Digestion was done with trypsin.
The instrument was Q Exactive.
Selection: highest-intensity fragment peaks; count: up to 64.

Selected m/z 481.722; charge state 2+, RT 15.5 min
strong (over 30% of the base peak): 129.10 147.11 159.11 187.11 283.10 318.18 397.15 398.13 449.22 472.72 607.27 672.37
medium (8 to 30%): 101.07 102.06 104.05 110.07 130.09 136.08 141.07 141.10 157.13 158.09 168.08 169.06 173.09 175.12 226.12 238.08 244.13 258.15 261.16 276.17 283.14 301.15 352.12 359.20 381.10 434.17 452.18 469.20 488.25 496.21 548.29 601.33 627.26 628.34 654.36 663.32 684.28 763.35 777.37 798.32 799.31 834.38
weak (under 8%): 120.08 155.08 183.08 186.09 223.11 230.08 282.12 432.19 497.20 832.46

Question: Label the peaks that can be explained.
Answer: a1 101.07, M immonium 104.05, y1-H2O 129.10, y1-NH3 130.09, y1 147.11, a2 158.09, b2-H2O 168.08, b2-NH3 169.06, b2 186.09, ND internal 230.08, y2-NH3 244.13, y2 261.16, b3-H2O 282.12, b3-NH3 283.10, y3-NH3 301.15, y3 318.18, b4-H2O 397.15, b4-NH3 398.13, y4-NH3 432.19, y4 449.22, p-H2O^2 472.72, b5-H2O 496.21, b5-NH3 497.20, y5 548.29, b6-H2O 627.26, y6 663.32, b7-H2O 684.28, b8-H2O 798.32, b8-NH3 799.31, y8 834.38

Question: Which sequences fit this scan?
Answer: QGNDVMGNK [confident, 99%]

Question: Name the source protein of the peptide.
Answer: Protein RecA (recA, Q8GJG2), residues 231 to 239; it is shared, with other genes numbering 7.

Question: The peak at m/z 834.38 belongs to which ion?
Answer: m/z 834.38 is y8: the last 8 residues (GNDVMGNK), charge 1+.